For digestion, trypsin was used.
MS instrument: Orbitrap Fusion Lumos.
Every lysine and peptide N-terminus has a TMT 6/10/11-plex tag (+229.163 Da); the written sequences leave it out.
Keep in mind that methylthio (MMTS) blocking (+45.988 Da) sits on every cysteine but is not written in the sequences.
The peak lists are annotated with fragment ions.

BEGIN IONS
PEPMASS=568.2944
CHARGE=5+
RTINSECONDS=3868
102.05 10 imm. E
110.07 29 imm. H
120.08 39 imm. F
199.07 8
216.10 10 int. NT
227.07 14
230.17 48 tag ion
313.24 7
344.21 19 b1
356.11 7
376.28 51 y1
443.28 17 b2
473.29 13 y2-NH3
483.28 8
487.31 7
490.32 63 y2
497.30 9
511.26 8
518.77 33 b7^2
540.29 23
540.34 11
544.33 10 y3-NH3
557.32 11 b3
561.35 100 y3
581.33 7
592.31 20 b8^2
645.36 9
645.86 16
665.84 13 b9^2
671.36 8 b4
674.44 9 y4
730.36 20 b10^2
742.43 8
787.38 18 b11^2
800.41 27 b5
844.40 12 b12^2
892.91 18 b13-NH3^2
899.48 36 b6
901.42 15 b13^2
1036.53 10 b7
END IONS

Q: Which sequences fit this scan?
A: {"NVNNEVHFFENNNFNTIANK": "99%"}

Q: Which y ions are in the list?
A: y1, y2, y3 and y4.

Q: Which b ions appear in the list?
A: b1, b2, b3, b4, b5, b6, b7, b8, b9, b10, b11, b12 and b13.